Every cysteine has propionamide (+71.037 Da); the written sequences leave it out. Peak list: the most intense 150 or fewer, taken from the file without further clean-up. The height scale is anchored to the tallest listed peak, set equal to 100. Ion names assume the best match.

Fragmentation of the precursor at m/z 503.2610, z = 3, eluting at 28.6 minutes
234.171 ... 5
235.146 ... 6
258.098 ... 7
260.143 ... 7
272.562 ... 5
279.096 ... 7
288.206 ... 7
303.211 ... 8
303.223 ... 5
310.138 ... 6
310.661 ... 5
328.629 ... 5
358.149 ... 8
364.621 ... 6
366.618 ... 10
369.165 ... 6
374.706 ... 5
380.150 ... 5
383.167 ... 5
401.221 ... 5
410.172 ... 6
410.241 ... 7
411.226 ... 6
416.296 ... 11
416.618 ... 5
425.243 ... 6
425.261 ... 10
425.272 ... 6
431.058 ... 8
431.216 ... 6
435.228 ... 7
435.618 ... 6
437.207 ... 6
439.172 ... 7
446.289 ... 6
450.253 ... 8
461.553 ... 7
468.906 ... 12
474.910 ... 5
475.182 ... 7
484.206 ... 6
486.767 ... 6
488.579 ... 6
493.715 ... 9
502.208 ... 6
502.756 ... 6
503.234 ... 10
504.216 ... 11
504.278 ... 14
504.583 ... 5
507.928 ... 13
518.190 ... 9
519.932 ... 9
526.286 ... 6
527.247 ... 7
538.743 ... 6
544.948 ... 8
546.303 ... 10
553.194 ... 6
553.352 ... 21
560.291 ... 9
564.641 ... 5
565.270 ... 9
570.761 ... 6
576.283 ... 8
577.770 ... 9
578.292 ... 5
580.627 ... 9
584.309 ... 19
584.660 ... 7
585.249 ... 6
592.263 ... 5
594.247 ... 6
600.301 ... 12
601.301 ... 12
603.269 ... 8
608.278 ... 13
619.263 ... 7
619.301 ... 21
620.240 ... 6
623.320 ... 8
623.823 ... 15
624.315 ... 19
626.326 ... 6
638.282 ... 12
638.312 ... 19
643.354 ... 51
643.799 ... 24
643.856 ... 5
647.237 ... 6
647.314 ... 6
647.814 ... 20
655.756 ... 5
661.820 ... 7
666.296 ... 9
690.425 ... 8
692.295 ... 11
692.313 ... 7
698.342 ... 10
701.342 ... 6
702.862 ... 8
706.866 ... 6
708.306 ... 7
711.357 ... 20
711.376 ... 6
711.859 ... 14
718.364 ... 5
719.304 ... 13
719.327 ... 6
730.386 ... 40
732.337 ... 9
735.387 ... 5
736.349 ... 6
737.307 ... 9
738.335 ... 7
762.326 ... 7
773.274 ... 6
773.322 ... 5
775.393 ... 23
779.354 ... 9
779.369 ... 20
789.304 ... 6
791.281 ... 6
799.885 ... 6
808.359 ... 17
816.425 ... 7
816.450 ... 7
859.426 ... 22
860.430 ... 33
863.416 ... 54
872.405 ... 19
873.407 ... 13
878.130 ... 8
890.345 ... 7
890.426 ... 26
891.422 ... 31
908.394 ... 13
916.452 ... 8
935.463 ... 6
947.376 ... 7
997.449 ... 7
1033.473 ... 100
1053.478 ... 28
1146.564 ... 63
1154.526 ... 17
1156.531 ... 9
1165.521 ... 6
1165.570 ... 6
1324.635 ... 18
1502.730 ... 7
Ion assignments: 235.146 is a_2, 303.211 is y_2, 401.221 is y_3-NH3, 504.216 is internal LCES, 546.303 is y_4, 565.270 is y_9-NH3^2, 623.320 is y_10^2, 626.326 is y_5-NH3, 643.354 is y_5, 730.386 is y_6, 859.426 is y_7, 1033.473 is y_8, 1146.564 is y_9
Rank 1: YVVLCESPQDKR (near certain, 99%)
Modified residues: only the fixed ones; Formula: C65H106N18O21S; Calculated mass: 1506.7501 Da; Mass error: +7.4 ppm; Intensity explained: 20%; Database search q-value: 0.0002; From protein: TBC1 domain family member 15 (TBC1D15, Q8TC07); Location: 180-191; Protein's organism: Homo sapiens; Observed mass: 1506.761 Da; Order not fixed by the main ion series: Y1-V2, Q9-D10, K11-R12

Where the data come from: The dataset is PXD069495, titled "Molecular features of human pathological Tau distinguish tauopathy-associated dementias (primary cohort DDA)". Species of origin: Homo sapiens. Sample conditions: material: cerebral cortex; clinical group: chronic traumatic encephalopathy; extract: sarkosyl-insoluble fraction. Digestion: trypsin. Instrument used: timsTOF Pro.